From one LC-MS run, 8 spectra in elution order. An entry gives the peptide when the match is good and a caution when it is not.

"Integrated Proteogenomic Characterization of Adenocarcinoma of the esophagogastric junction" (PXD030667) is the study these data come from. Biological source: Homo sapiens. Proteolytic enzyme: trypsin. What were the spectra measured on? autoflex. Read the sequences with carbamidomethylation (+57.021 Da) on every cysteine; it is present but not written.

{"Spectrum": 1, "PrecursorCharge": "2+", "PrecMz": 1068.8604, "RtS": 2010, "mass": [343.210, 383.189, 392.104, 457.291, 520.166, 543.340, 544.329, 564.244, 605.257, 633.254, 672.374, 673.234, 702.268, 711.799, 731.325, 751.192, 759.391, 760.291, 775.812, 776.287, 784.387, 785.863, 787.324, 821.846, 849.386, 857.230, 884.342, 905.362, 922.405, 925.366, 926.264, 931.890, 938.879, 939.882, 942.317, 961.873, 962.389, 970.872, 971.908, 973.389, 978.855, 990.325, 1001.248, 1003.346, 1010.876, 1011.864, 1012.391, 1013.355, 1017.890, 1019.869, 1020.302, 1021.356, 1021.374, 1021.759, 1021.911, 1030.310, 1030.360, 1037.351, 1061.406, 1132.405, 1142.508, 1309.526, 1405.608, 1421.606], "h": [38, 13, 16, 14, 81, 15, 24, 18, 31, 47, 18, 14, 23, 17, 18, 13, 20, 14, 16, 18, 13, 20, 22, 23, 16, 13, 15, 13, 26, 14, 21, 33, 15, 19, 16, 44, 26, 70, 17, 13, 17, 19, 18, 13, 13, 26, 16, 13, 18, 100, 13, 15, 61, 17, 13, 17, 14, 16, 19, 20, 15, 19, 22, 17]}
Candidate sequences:
1. M[+15.9949]NEEIS[+79.9663]S[+79.9663]DS[+79.9663]ESESLAPR (0.40)
2. M[+15.9949]NEEIS[+79.9663]S[+79.9663]DSES[+79.9663]ESLAPR (0.10)
3. M[+15.9949]NEEIS[+79.9663]SDS[+79.9663]ES[+79.9663]ESLAPR (0.10)
4. M[+15.9949]NEEISS[+79.9663]DS[+79.9663]ES[+79.9663]ESLAPR (0.05)
The fragments leave the site open.
Labelled peaks (top candidate): parent-98^2 at 1019.869 | b4 at 520.166 | b5 at 633.254 | y3 at 343.210 | a5 at 605.257 | b6-98 at 702.268 | y7 at 759.391 | y6 at 672.374 | y13-98^2 at 760.291

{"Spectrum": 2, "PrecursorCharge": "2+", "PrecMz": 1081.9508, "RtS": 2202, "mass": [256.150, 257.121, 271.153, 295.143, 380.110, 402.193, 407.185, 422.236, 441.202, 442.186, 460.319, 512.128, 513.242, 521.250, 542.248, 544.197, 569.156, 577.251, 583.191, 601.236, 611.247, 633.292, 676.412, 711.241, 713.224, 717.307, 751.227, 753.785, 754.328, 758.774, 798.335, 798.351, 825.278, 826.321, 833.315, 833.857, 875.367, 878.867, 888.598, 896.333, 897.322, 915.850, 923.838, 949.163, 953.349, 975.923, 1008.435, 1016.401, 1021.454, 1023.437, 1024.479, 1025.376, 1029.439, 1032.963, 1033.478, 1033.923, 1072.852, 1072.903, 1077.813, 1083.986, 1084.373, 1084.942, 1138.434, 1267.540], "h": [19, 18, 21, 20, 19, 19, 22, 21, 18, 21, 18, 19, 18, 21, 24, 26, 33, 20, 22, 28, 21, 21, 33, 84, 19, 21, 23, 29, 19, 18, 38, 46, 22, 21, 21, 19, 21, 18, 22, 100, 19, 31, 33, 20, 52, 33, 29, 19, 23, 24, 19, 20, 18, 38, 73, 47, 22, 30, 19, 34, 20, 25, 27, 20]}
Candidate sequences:
1. FPS[+79.9663]GNQGGAGPSQGSGGGTGGSVY (0.55)
Labelled peaks: b9 at 896.333 | b6 at 711.241 | b10 at 953.349 | b9-98 at 798.351 | parent-98^2 at 1032.963 | y12-18 at 1008.435 | b7-17 at 751.227 | y4-18 at 407.185 | b8 at 825.278 | b5 at 583.191 | y15 at 1267.540 | y9 at 754.328

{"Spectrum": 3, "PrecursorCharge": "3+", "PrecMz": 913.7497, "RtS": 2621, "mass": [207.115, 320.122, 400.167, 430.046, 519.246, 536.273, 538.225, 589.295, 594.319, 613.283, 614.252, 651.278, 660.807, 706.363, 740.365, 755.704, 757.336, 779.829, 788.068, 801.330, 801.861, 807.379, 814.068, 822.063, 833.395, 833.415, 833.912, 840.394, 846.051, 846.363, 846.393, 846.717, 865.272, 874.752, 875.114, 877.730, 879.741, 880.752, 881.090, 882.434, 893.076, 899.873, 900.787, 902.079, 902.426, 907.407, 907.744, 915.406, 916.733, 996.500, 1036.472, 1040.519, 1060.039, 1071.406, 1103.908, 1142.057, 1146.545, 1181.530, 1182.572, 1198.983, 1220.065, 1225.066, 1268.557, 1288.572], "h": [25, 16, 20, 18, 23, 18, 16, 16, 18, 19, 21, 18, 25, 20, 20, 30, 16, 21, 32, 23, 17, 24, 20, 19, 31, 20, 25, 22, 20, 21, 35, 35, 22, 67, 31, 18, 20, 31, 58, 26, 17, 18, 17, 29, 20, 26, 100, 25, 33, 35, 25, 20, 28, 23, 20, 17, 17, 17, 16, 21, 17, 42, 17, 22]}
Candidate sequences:
1. TTSSY[+79.9663]QNLVWSDHSQELHSPTLK isolated at M+1 (0.30)
2. TTSSYQNLVWSDHSQELHS[+79.9663]PTLK isolated at M+1 (0.05)
The fragments leave the site open.
Labelled peaks (top candidate): parent-17^3 at 907.744 | parent-98^3 isotope at 881.090 | y20^2 at 1225.066 | y21^3 isotope at 846.393 | parent-98^3 at 880.752 | y18^2 at 1060.039 | parent-18^3 at 907.407 | y15^2 at 882.434 | y21^3 at 846.051 | y19^2 at 1181.530 | y21^2 at 1268.557

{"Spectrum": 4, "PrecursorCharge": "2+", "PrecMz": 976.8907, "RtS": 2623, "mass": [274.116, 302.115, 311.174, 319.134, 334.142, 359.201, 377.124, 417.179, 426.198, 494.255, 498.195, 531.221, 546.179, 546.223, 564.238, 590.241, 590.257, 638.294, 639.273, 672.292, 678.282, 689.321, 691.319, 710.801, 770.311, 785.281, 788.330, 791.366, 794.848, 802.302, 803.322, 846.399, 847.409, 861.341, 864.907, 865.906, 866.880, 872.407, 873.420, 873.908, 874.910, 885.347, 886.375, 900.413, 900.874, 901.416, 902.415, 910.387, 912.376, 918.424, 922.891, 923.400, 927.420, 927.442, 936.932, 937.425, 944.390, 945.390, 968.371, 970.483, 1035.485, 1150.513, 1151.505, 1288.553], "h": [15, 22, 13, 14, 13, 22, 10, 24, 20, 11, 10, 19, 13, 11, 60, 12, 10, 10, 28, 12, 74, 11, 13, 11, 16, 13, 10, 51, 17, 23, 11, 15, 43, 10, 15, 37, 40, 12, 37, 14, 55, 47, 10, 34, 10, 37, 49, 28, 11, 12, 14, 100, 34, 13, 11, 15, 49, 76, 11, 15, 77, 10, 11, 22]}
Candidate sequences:
1. TMTTNS[+79.9663]SDPFLNSGTYH (0.50)
2. TMTTNSS[+79.9663]DPFLNSGTYH (0.35)
3. TMTT[+79.9663]NSSDPFLNSGTYH (0.10)
The fragments leave the site open.
Labelled peaks (top candidate): y9 at 1035.485 | y6 at 678.282 | y5 at 564.238 | y7 at 791.366 | b4-18 at 417.179 | b5-18 at 531.221 | b3 at 334.142 | y13-98^2 at 710.801 | parent-17^2 at 968.371 | y10 at 1150.513

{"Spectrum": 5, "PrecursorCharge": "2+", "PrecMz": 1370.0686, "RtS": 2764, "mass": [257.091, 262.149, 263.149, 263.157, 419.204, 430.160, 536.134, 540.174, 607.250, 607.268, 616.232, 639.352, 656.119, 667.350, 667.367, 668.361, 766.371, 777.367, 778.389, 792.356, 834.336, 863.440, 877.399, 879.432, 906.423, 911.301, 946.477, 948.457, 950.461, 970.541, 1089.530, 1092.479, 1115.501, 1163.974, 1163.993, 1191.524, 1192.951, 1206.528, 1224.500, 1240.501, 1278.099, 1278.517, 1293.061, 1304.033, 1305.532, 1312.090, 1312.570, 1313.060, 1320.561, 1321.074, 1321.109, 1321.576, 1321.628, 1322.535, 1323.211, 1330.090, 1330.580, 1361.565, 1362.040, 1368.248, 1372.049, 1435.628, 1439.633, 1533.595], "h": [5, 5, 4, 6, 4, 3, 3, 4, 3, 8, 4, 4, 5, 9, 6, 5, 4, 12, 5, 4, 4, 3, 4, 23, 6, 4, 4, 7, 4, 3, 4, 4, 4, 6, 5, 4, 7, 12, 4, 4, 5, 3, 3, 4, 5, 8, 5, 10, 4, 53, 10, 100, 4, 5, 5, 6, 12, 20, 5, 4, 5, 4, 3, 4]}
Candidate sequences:
1. PSTQPRPDS[+79.9663]WGEDNWEGLETDSR (0.90)
Chemical formula: C112H164N33O46P
Calculated monoisotopic mass: 2738.1246 Da
Error: -0.7 ppm
Labelled peaks: y11 at 1321.576 | parent-98^2 at 1321.074 | b8 at 879.432 | parent-17^2 at 1361.565 | y7 at 777.367 | y10 at 1206.528 | b6 at 667.350 | y5 at 607.268 | b9-98 at 948.457 | y8 at 906.423 | y2 at 262.149 | b13 at 1533.595 | a6 at 639.352 | y9 at 1092.479 | b13-98 at 1435.628

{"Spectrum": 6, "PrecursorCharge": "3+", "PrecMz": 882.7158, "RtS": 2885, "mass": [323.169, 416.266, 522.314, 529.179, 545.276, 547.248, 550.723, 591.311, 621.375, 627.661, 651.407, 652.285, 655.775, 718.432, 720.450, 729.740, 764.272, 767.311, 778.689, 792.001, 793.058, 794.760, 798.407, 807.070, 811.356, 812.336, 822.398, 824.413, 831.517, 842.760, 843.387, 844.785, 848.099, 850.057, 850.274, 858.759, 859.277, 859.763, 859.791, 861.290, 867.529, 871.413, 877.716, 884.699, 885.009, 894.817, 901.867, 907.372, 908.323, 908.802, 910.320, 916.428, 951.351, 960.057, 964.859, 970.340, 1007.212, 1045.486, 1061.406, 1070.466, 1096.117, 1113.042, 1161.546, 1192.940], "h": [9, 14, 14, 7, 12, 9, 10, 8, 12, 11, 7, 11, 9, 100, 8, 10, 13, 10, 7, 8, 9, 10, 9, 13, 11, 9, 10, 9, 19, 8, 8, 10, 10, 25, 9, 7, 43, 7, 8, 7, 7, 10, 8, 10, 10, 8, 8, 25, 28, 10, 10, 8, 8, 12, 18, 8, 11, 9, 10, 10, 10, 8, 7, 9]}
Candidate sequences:
1. KS[+79.9663]TCSYYEDEDEEVLPVLRPH (0.45)
2. KST[+79.9663]CSYYEDEDEEVLPVLRPH (0.15)
3. KSTCSYY[+79.9663]EDEDEEVLPVLRPH (0.15)
4. KSTCSY[+79.9663]YEDEDEEVLPVLRPH (0.10)
The fragments leave the site open.
Labelled peaks (top candidate): y6 at 718.432 | b14^2 at 908.323 | parent-98^3 at 850.057 | y7 at 831.517 | b15^2 at 964.859 | y4 at 522.314 | y7^2 at 416.266 | y5 at 621.375 | b11^2 at 729.740 | b18-98^2 at 1070.466 | y17^2 at 1045.486 | b13-17^2 at 850.274 | b7 at 970.340

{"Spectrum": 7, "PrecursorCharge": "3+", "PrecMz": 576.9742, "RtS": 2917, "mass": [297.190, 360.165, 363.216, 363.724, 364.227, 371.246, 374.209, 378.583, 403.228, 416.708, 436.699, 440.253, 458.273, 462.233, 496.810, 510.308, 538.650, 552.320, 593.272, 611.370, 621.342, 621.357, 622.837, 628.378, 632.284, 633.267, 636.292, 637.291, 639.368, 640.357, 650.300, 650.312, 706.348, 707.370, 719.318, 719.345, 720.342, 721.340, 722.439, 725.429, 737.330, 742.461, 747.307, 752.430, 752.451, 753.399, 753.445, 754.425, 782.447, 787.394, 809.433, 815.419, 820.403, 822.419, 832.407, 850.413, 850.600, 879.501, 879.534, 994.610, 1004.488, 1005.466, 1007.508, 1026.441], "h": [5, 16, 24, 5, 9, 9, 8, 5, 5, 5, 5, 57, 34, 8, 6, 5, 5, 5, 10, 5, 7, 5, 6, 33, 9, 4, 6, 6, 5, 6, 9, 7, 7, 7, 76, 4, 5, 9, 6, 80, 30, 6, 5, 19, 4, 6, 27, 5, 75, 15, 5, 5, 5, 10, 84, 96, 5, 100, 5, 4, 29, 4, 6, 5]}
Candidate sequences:
1. RLS[+79.9663]NVSLPGPGLSVPR (0.99)
Chemical formula: C72H126N23O24P
Calculated monoisotopic mass: 1727.9084 Da
Error: -4.4 ppm
Labelled peaks: y9 at 879.501 | b7 at 850.413 | b7-18 at 832.407 | y7 at 725.429 | b6-18 at 719.318 | y8 at 782.447 | y9^2 at 440.253 | y4 at 458.273 | y6 at 628.378 | b6 at 737.330 | b9 at 1004.488 | y7^2 at 363.216 | b6-18^2 at 360.165 | a7 at 822.419 | b5 at 650.300 | b5-18 at 632.284 | b7-18^2 at 416.708 | b5-98 at 552.320 | b5-17 at 633.267

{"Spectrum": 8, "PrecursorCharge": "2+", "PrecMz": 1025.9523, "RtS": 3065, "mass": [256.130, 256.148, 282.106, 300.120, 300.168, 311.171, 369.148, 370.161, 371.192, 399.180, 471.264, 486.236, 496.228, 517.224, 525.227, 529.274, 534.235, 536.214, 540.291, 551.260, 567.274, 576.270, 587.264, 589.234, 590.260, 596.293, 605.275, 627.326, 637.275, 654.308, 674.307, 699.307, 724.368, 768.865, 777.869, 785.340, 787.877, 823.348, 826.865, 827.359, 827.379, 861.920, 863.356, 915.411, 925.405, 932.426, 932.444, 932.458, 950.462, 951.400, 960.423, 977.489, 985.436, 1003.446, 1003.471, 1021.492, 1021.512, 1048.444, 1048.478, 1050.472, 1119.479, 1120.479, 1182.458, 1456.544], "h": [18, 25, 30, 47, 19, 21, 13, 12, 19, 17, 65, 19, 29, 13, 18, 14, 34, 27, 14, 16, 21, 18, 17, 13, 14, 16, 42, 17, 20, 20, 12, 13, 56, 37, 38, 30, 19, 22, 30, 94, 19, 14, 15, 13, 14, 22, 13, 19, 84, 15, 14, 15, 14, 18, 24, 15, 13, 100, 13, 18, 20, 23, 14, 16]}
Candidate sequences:
1. DSPVPASMFAPEPSS[+79.9663]PGAAR (0.85)
2. DSPVPASMFAPEPS[+79.9663]SPGAAR (0.15)
The fragments leave the site open.
Chemical formula: C85H132N23O32PS
Calculated monoisotopic mass: 2049.8867 Da
Error: +1.6 ppm
Termini: one end was not made by the enzyme
Labelled peaks (top candidate): y10 at 1048.444 | y10-98 at 950.462 | y5 at 471.264 | y8-98 at 724.368 | b3 at 300.120 | internal-PASMFA at 605.275 | y16-98^2 at 777.869 | internal-PASMF at 534.235 | y16^2 at 826.865 | b3-18 at 282.106 | b8 at 785.340 | y11 isotope at 1120.479 | b9 at 932.426 | b6 at 567.274 | b7 at 654.308 | y11 at 1119.479 | y3-17 at 300.168 | a4 at 371.192 | internal-PAS at 256.130 | b10 at 1003.446 | b4 at 399.180 | y7-98 at 627.326 | y9 at 951.400 | y6-98 at 540.291 | b10-18 at 985.436 | y11-98 at 1021.512 | y13^2 at 699.307